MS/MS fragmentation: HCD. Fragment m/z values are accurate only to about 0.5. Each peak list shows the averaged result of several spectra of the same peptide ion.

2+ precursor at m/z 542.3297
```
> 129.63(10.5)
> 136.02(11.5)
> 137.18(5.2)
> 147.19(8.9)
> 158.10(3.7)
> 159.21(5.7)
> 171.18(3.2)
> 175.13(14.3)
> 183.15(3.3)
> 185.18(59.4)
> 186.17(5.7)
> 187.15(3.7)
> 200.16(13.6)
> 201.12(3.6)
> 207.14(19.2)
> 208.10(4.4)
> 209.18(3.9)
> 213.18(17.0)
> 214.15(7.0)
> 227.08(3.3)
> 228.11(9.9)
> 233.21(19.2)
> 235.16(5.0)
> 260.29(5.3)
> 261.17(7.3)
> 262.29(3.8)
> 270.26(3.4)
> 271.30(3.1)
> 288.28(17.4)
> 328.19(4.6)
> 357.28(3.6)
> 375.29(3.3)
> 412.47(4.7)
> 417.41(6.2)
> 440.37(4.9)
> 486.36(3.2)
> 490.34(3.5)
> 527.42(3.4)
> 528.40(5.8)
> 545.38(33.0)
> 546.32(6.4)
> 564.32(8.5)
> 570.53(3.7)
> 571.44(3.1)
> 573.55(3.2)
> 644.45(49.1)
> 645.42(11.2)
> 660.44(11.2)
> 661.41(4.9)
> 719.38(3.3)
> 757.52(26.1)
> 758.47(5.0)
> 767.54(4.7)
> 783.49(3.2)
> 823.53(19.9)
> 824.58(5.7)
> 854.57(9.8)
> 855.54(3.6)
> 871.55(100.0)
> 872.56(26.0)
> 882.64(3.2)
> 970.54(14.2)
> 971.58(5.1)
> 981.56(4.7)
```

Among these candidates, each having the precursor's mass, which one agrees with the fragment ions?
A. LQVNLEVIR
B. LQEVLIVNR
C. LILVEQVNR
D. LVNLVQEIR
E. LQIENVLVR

Option D. Compare the matched b and y ions: 3 for A, 3 for B, 4 for C, 10 for D and 3 for E.

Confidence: secure
Matched peaks:
175.13: y1
288.28: y2
417.41: y3
545.38: y4
644.45: y5
757.52: y6
871.55: y7
970.54: y8
213.18: b2
440.37: b4
158.10: y1-17
270.26: y2-18
527.42: y4-18
528.40: y4-17
854.57: y7-17
185.18: a2
546.32: y4 M+1
645.42: y5 M+1
758.47: y6 M+1
855.54: y7-17 M+1
872.56: y7 M+1
971.58: y8 M+1